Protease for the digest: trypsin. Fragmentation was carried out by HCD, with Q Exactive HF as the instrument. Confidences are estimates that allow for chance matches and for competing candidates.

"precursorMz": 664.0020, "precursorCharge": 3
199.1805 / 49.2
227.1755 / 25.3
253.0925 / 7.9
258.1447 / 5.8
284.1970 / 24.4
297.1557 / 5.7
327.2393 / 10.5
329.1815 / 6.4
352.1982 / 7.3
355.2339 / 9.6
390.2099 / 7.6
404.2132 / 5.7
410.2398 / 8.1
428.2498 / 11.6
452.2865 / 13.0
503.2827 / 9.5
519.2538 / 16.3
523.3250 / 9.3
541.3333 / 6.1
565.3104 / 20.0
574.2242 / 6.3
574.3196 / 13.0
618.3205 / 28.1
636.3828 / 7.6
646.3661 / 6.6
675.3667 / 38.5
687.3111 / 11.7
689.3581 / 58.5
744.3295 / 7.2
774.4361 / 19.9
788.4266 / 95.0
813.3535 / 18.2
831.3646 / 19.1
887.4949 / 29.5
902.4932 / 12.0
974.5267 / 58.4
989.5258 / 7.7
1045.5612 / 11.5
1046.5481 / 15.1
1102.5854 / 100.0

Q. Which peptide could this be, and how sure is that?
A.
1. DHYSALGSLGSGAVTAVQEK | 0.99

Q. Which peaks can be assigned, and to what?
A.
m/z 253.0925: b2
m/z 258.1447: y2-H2O
m/z 329.1815: y6-H2O++
m/z 404.2132: y3
m/z 503.2827: y4
m/z 574.2242: b5
m/z 574.3196: y5
m/z 675.3667: y6
m/z 687.3111: b6
m/z 744.3295: b7
m/z 774.4361: y7
m/z 813.3535: b8-H2O
m/z 831.3646: b8
m/z 902.4932: y9
m/z 989.5258: y10
m/z 1046.5481: y11
Further peaks fit a co-eluting peptide: LLGASVVAVEAGSR [z=2] - b2 227.1755, b3 284.1970, b4 355.2339, y4 390.2099, y5 519.2538, b6 541.3333, y6 618.3205, y7 689.3581, y8 788.4266, y9 887.4949, y10 974.5267, y11 1045.5612, y12 1102.5854